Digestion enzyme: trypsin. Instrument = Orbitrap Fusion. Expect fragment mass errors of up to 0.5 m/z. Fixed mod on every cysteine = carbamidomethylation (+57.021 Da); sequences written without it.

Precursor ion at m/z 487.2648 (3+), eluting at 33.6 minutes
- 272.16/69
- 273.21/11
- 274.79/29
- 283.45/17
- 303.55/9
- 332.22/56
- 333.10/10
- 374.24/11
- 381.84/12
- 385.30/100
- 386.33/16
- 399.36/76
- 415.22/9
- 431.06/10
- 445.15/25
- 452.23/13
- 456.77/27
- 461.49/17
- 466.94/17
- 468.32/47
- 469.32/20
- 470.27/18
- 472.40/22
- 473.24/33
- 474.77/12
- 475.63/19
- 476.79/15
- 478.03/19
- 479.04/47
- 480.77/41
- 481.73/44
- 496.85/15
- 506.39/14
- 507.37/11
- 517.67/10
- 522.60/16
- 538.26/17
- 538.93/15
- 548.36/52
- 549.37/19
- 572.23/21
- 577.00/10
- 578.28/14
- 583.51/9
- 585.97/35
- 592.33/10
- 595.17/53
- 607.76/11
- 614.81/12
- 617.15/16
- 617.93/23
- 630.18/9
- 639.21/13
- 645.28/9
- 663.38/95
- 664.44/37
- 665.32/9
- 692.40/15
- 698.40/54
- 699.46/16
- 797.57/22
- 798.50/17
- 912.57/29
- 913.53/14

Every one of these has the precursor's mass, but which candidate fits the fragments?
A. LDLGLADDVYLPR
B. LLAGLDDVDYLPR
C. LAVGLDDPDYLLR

The answer is LLAGLDDVDYLPR, option B.

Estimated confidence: 99%
Peak labels: [(272.16, "y2"), (332.22, "y5^2"), (381.84, "y6^2"), (385.30, "y3"), (386.33, "y3+i"), (399.36, "b8^2"), (456.77, "b9^2"), (468.32, "b5"), (469.32, "b5+i"), (496.85, "y8^2"), (538.26, "b10^2"), (548.36, "y4"), (549.37, "y4+i"), (585.97, "b11-18^2"), (595.17, "b11^2"), (663.38, "y5"), (664.44, "y5+i"), (698.40, "b7"), (699.46, "b7+i"), (797.57, "b8"), (912.57, "b9"), (913.53, "b9+i")]